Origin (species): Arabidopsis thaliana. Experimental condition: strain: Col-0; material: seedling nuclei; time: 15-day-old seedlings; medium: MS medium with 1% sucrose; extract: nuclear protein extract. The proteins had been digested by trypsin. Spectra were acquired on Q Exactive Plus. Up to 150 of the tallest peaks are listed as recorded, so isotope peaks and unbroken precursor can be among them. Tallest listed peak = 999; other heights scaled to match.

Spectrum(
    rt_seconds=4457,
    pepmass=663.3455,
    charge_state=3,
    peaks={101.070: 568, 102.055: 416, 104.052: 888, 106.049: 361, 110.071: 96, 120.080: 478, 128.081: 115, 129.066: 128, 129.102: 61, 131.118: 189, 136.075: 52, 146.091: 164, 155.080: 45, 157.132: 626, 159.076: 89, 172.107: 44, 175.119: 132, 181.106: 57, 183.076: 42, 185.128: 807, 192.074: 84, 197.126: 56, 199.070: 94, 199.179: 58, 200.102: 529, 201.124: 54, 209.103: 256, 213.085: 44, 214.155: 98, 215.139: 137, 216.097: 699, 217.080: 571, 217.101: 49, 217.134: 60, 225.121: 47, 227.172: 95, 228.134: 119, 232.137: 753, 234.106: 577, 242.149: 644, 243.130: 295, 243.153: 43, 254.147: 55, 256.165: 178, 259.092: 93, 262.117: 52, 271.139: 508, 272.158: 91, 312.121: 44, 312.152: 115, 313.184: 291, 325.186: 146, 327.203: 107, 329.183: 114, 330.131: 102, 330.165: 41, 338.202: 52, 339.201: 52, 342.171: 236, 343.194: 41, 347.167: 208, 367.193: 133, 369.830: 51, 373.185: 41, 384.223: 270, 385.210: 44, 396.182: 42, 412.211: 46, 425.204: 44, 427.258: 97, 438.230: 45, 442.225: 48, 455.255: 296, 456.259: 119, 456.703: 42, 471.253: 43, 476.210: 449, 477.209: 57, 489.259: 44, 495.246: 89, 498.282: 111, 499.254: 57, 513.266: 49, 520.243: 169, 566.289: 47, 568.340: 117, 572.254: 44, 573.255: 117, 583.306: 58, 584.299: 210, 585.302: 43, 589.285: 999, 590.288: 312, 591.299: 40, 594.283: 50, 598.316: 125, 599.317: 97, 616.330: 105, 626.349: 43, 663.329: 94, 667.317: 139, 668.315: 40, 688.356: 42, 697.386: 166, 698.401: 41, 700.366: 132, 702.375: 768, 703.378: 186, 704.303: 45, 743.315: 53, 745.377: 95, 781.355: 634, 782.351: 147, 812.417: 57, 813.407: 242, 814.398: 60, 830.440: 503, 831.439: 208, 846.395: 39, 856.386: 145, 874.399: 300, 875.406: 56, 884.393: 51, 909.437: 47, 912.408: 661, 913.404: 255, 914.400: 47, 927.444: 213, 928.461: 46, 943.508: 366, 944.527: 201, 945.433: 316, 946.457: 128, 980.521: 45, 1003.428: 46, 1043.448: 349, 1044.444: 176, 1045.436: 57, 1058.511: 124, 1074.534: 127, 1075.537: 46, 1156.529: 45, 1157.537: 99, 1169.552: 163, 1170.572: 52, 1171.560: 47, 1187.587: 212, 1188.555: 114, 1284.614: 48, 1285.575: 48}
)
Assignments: [(106.05, "y1 +S"), (234.11, "y2 +Q"), (489.26, "y5 +AAL"), (688.36, "y7 +AQ"), (185.13, "b2 +LA"), (272.16, "b3 +S"), (343.19, "b4 +A"), (616.33, "b7 +SSV"), (745.38, "b8 +E"), (874.40, "b9 +E"), (945.43, "b10 +A"), (1058.51, "b11 +L"), (1187.59, "b12 +E"), (216.10, "y2-H2O"), (217.08, "y2-NH3"), (329.18, "y3-H2O"), (330.17, "y3-NH3"), (471.25, "y5-H2O"), (254.15, "b3-H2O"), (325.19, "b4-H2O"), (412.21, "b5-H2O"), (499.25, "b6-H2O"), (598.32, "b7-H2O"), (856.39, "b9-H2O"), (927.44, "b10-H2O"), (1169.55, "b12-H2O"), (157.13, "a2"), (256.17, "internal-AAL"), (271.14, "internal-AQA"), (313.18, "internal-IAQ"), (384.22, "internal-IAQA"), (442.23, "internal-EIAQ"), (101.07, "immonium Q"), (102.06, "immonium E"), (217.10, "y2-H2O isotope"), (599.32, "b7-H2O isotope"), (875.41, "b9 isotope")]
Proposed sequence: LASASSVEEALEIAQAALQS
Probability: 90%
Intensity explained: 33%
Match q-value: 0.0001
Stretches of unproven order: L1-A2, S5-V7, A14-Q15, A16-L18
Another precursor seems to contribute: AHPDVFNMMLQILEDGR/3 at m/z 662.66, with y1 175.12, b2 209.10, y2 232.14, y3 347.17, y4 476.21, b6 667.32, y6 702.38, b7 781.36